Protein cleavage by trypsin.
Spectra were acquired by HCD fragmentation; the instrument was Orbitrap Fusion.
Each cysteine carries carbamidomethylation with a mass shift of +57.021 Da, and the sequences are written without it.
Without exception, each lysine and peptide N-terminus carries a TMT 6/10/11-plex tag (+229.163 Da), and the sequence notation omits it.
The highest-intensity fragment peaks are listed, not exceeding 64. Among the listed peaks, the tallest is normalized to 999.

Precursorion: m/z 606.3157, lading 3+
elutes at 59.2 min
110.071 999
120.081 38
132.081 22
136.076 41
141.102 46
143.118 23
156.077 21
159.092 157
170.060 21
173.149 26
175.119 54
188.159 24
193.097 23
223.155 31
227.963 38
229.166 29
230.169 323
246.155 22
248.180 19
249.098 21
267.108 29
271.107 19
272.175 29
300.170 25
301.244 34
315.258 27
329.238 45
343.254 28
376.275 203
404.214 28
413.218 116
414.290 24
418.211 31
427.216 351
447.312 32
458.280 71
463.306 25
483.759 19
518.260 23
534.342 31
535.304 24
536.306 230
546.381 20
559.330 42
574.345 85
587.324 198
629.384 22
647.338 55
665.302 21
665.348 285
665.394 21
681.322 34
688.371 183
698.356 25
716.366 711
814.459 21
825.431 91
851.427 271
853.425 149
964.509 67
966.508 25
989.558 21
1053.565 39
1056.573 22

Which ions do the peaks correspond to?
376.275: y1 +K; 536.306: y2 +C; 665.348: y3 +E; 851.427: y4 +W; 964.509: y5 +L; 329.238: b1 +V; 458.280: b2 +E; 587.324: b3 +E; 716.366: b4 +E; 853.425: b5 +H; 427.216: b5²⁺; 966.508: b6 +L; 483.759: b6²⁺; 647.338: y3-H2O; 698.356: b4-H2O; 418.211: b5-H2O²⁺; 301.244: a1; 559.330: a3; 688.371: a4; 825.431: a5; 249.098: internal-EH-H2O; 267.108: internal-EH; 272.175: internal-LW-CO; 300.170: internal-LW; 110.071: imm. H; 159.092: imm. W; 230.169: cleaved tag

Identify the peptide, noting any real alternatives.
VEEEHLWECK [99%]

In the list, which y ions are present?
y1, y2, y3, y4 and y5.

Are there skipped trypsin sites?
No, none.

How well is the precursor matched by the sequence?
A theoretical m/z of 606.3150 puts the error at +1.2 ppm.